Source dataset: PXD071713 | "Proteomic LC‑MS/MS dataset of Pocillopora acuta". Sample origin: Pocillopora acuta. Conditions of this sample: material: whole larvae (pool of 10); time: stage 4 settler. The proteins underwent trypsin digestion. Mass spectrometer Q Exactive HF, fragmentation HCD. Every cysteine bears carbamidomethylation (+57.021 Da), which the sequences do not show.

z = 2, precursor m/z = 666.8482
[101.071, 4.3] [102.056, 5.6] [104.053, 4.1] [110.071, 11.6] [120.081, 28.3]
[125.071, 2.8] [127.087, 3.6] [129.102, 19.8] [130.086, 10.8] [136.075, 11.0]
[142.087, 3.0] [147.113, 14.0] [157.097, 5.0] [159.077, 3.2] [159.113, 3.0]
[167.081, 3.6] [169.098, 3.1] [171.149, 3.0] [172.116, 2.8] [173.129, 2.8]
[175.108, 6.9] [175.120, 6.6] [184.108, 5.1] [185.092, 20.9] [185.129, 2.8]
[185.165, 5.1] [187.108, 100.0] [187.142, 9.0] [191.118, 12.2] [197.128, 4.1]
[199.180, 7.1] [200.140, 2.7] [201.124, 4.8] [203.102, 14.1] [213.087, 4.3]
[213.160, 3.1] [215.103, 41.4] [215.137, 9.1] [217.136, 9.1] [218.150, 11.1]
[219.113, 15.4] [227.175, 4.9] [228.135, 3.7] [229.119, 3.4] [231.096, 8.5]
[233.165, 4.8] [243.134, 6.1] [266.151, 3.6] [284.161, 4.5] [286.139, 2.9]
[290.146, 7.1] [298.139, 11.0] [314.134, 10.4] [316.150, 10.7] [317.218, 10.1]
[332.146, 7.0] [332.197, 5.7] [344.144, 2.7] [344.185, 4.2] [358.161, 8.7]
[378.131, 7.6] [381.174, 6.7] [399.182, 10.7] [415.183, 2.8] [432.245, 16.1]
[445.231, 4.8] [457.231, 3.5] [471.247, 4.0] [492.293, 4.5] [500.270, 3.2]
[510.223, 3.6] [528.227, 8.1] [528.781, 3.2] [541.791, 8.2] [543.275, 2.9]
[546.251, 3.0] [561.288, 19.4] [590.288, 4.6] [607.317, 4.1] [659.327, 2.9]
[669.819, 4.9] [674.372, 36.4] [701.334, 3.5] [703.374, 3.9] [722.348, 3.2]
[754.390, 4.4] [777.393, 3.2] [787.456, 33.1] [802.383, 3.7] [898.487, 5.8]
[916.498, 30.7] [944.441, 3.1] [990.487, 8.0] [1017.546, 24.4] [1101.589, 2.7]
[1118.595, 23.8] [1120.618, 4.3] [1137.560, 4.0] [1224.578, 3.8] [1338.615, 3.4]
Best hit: DVTTEILEDVAK, probability 99%
Chemical formula: C57H97N13O23 | Calculated monoisotopic mass: 1331.6820 Da | Mass error: -0.1 ppm | Share of listed intensity explained: 65% | Bonds covered: 10 of 11 | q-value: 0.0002 | Observed mass: 1331.682 Da | Residues whose order the peaks leave open: D1-V2
Peak identities: 147.113 (y1), 218.150 (y2), 317.218 (y3), 432.245 (y4), 561.288 (y5), 674.372 (y6), 787.456 (y7), 916.498 (y8), 1017.546 (y9), 1118.595 (y10), 215.103 (b2), 316.150 (b3), 659.327 (b6), 129.102 (y1-H2O), 130.086 (y1-NH3), 200.140 (y2-H2O), 201.124 (y2-NH3), 543.275 (y5-H2O), 898.487 (y8-H2O), 500.270 (y9-H2O 2+), 298.139 (b3-H2O), 528.227 (b5-H2O), 187.108 (a2), 175.108 (internal TT-CO), 185.092 (internal TT-H2O), 199.180 (internal IL-CO), 203.102 (internal TT), 213.087 (internal TE-H2O), 215.137 (internal EI-CO), 227.175 (internal IL), 231.096 (internal TE), 243.134 (internal EI), 286.139 (internal DVA), 314.134 (internal TTE-H2O), 332.146 (internal TTE), 344.144 (internal EDV), 358.161 (internal LED), 415.183 (internal EDVA), 445.231 (internal TTEI), 457.231 (internal LEDV), 471.247 (internal ILED), 102.056 (Imm-E)